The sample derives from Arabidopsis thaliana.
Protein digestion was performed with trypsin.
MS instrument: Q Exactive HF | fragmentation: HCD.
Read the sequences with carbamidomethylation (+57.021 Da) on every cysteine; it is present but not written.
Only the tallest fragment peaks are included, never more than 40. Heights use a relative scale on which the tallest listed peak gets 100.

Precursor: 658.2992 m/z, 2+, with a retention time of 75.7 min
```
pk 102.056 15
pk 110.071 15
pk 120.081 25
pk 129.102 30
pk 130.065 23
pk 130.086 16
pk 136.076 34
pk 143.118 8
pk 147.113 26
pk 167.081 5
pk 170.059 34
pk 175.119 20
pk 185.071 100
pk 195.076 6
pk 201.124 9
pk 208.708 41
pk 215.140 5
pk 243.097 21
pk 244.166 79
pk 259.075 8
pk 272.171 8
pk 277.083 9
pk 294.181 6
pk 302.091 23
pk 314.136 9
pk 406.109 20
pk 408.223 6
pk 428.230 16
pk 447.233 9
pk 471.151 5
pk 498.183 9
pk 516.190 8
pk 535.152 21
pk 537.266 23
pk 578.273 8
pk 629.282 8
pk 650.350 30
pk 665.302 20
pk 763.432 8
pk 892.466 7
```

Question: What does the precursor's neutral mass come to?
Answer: Take the m/z, subtract 1.00728, multiply what remains by 2, and you get 1314.584 Da.

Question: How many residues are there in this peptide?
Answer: 10 residues in total.

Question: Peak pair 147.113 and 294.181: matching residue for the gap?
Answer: A difference of 147.068 is observed; it matches phenylalanine (F), residue mass 147.068.

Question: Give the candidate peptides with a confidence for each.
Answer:
1. EM[Oxidation]M[Oxidation]EIIENFK (99%)

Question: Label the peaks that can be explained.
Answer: 147.113 is y1+; 294.181 is y2+; 408.223 is y3+; 537.266 is y4+; 650.350 is y5+; 763.432 is y6+; 277.083 is b2+; 129.102 is y1-H2O+; 130.086 is y1-NH3+; 259.075 is b2-H2O+; 406.109 is b3-H2O+; 535.152 is b4-H2O+; 102.056 is a1+; 120.081 is imm F

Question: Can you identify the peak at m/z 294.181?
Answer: The ion observed at m/z 294.181 is y2+. It represents the last 2 residues (FK), charge 1+.